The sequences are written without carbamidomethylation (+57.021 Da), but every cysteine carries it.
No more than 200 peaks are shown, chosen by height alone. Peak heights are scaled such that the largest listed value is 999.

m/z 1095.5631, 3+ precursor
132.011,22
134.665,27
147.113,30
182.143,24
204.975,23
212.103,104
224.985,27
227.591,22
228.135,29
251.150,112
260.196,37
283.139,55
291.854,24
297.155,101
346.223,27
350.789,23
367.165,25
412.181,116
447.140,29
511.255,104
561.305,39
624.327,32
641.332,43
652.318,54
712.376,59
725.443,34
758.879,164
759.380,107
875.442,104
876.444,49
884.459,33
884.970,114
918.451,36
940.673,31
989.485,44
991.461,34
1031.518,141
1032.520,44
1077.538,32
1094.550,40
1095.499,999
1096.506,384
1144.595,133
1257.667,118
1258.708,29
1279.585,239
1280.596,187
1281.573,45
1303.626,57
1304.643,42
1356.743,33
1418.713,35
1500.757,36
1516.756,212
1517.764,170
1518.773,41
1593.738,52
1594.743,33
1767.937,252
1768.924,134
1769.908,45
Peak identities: 147.113 -> y1+; 260.196 -> y2+; 561.305 -> y4+; 1031.518 -> y8+; 1144.595 -> y9+; 1257.667 -> y10+; 1356.743 -> y11+; 1767.937 -> y15+; 884.459 -> y15++; 251.150 -> b2+; 641.332 -> b5+; 712.376 -> b6+; 875.442 -> b7+; 989.485 -> b8+; 1303.626 -> b11+; 652.318 -> b11++; 1516.756 -> b13+; 758.879 -> b13++; 346.223 -> b3-H2O+; 212.103 -> int(PN); 228.135 -> int(LN); 283.139 -> int(PNA); 412.181 -> int(PNAE); 759.380 -> b13++ isotope; 876.444 -> b7+ isotope; 1032.520 -> y8+ isotope; 1517.764 -> b13+ isotope; 1518.773 -> b13+ 2nd isotope
Candidates, best first:
- HLLNYAYNSNINVPNAEVLLNNEIDWLK via the M+1 peak (prob. 0.90)
Modified residues: none; Chemical formula: C149H227N39O45; Explained intensity: 44%; Bond coverage: 14 of 27; Protein match: Ubiquitin carboxyl-terminal hydrolase 9X (USP9X, Q93008); Protein positions: 1381-1408; Organism: Homo sapiens; Precursor neutral mass: 3283.667 Da (M+1 peak); Residues the ladder does not order: H1-L2, L3-Y5, S9-I11, N12-V13, P14-E17, N21-I24, D25-W26

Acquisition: Sample origin: Homo sapiens. Recorded for this sample: strain: HEK293; material: cells; method: affinity purification LC-MS/MS, Q Exactive. Proteins were subjected to digestion with trypsin. Peptide fragmentation: HCD.